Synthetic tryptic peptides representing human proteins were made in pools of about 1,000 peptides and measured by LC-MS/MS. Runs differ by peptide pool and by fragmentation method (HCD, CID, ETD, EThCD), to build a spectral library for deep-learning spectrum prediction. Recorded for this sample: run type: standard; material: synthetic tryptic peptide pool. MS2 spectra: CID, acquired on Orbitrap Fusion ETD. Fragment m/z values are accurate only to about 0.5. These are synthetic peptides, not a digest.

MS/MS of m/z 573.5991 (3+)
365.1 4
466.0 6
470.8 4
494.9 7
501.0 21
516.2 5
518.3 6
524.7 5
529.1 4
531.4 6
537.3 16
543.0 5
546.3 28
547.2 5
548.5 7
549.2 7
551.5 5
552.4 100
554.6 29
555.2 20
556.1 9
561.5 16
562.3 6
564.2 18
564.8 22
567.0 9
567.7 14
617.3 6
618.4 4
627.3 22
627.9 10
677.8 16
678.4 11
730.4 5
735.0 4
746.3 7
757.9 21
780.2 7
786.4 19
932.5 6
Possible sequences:
#1 M(ox)GC(cam)TPSHSDLVNSVAK	almost certain
Molecular formula: C69H115N21O26S2
Theoretical neutral mass: 1717.7764 Da
Precursor mass error: -0.5 ppm
Explained intensity: 24%
Neutral mass: 1717.775 Da
Order not shown by the fragments: P5-H7, S8-D9, N12-K16
Peaks accounted for: b3 at 365.1, b4 at 466.0, y5 at 518.3, precursor-H2O+++ at 567.7, y6 at 617.3, y12++ at 627.3, y13++ at 677.8, y7 at 730.4, y14++ at 757.9, y15++ at 786.4, y9 at 932.5